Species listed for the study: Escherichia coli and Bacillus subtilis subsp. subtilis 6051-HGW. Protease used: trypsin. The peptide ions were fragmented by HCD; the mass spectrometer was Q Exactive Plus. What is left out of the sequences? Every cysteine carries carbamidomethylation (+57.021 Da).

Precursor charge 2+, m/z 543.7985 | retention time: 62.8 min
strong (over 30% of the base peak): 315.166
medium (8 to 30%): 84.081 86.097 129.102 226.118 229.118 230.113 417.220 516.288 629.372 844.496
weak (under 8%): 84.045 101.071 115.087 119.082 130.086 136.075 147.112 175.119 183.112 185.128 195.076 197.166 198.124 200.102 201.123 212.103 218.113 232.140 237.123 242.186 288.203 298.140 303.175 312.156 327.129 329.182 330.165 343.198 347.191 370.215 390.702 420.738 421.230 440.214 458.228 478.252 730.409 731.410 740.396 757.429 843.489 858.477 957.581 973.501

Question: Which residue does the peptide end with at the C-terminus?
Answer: Arginine, written R.

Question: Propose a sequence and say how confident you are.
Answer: LDTQLVNAGR
How sure: 99%

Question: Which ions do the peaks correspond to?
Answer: 84.045 -> immonium Q-NH3, 86.097 -> immonium L/I, 101.071 -> immonium Q, 175.119 -> y1, 201.123 -> a2, 229.118 -> b2, 232.140 -> y2, 303.175 -> y3, 312.156 -> b3-H2O, 330.165 -> b3, 343.198 -> internal TQL, 417.220 -> y4, 420.738 -> y8-H2O++, 421.230 -> y8-NH3++, 440.214 -> b4-H2O, 458.228 -> b4, 478.252 -> y9-H2O++, 516.288 -> y5, 629.372 -> y6, 740.396 -> y7-NH3, 757.429 -> y7, 858.477 -> y8, 973.501 -> y9

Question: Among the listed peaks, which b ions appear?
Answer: b2, b3 and b4.

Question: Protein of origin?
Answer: Cystathionine beta-lyase MetC (metC, P06721, Escherichia coli), residues 6 to 15.

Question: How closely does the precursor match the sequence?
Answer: With a calculated m/z of 543.7987, the error comes to -0.4 ppm.